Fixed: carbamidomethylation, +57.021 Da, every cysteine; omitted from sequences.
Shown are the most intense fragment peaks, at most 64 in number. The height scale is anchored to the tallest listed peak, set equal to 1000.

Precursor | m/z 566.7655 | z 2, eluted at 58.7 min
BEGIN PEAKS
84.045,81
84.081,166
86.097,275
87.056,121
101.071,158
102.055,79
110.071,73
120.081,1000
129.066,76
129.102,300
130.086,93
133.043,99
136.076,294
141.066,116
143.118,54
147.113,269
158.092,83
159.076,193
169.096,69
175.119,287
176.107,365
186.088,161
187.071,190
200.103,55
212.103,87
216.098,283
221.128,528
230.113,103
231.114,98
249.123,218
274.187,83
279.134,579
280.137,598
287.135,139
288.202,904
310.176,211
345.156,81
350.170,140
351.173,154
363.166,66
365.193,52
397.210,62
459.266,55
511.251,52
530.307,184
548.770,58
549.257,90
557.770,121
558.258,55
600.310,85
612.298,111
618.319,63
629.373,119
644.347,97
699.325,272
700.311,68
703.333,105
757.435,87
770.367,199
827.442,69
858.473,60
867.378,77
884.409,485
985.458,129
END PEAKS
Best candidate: FTNASTNSYK
How sure: secure, 99%
Could also be: -
Precursor mass error: -2.8 ppm | Bonds covered: 9 of 9 | Measured neutral mass: 1131.516 Da | Order taken from the database: none
Fragment matches:
84.081,imm. K-NH3
87.056,imm. N
120.081,imm. F
129.102,y1-H2O
130.086,y1-NH3
136.076,imm. Y
147.113,y1
221.128,a2
231.114,b2-H2O
249.123,b2
287.135,TNA internal
310.176,y2
345.156,b3-H2O
350.170,y6^2
363.166,b3
397.210,y3
511.251,y4
558.258,prec-NH3^2
612.298,y5
699.325,y6
770.367,y7
867.378,y8-NH3
884.409,y8
985.458,y9

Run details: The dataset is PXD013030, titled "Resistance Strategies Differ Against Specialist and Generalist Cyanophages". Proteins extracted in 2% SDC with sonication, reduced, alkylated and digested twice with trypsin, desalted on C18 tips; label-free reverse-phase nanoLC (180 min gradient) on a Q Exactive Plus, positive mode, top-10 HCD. Enzyme: trypsin. Fragmentation method: HCD.